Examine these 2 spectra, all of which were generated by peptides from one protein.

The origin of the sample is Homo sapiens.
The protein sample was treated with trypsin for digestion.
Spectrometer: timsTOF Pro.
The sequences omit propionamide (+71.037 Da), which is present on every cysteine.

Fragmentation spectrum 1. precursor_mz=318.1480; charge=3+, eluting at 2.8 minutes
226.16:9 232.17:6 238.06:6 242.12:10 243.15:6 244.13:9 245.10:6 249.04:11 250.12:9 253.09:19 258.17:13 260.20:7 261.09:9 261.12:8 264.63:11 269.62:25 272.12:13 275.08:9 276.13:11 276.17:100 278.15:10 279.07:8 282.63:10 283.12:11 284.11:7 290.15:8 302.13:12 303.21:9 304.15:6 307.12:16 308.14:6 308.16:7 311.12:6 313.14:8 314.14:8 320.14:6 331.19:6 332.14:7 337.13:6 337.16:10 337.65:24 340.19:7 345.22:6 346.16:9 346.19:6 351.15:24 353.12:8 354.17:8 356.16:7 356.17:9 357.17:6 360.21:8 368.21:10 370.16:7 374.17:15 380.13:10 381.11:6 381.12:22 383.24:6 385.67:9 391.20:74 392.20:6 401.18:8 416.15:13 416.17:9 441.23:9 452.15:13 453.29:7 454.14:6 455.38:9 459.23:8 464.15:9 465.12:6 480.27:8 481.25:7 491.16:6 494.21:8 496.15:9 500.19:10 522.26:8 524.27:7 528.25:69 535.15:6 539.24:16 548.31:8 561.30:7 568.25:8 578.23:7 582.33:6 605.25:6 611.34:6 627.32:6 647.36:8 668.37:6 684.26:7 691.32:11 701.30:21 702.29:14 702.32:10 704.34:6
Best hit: FNYHDTR, 90%
Fragment assignments:
276.17  y(2)+
391.20  y(3)+
528.25  y(4)+
337.65  y(5)-NH3++
374.17  y(3)-NH3+
691.32  y(5)+
264.63  y(4)++
337.16  y(5)-H2O++
346.16  y(5)++

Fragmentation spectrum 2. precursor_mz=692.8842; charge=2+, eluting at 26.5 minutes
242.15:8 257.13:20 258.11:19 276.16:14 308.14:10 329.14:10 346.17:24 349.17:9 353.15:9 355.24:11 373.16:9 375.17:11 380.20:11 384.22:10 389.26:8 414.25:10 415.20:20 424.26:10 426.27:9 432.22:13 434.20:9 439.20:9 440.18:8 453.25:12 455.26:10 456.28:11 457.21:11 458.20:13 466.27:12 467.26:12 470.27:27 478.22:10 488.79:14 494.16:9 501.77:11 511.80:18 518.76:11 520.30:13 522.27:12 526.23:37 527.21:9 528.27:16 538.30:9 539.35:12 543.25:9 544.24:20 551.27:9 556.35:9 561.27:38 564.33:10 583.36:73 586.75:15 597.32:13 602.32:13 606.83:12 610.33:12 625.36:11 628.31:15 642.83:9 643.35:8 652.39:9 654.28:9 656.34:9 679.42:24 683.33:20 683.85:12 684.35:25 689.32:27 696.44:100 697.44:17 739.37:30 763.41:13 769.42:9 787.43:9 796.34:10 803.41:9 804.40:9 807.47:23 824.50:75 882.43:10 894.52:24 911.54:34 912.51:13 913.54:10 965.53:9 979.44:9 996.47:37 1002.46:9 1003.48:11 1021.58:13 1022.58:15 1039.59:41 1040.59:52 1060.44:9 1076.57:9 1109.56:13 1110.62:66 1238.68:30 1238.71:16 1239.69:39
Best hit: KAAAQLLQSQAQQ, 99%
Fragment assignments:
696.44  b(7)+
824.50  b(8)+
583.36  b(6)+
1110.62  b(11)+
1040.59  b(10)+ 13C
1039.59  b(10)+
1239.69  b(12)+ 13C
561.27  y(5)+
911.54  b(9)+
1238.68  b(12)+
689.32  y(6)+
470.27  b(5)+
346.17  y(3)+
894.52  b(9)-NH3+
679.42  b(7)-NH3+
807.47  b(8)-NH3+
544.24  y(5)-NH3+
415.20  internal-QSQA
257.13  y(2)-H2O+
258.11  y(2)-NH3+
1022.58  b(10)-NH3+
520.30  b(10)++
1021.58  b(10)-H2O+
453.25  b(5)-NH3+
456.28  b(9)++
355.24  internal-QLL
457.21  y(4)-NH3+
384.22  internal-AAQL
329.14  y(3)-NH3+
426.27  internal-AQLL
543.25  y(5)-H2O+
242.15  internal-QL

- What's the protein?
  Septin-11 (SEPTIN11, Q9NVA2).

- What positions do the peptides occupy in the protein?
  FNYHDTR (140-146), KAAAQLLQSQAQQ (399-411).

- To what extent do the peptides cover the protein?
  5% coverage, from 20 of 429 residues.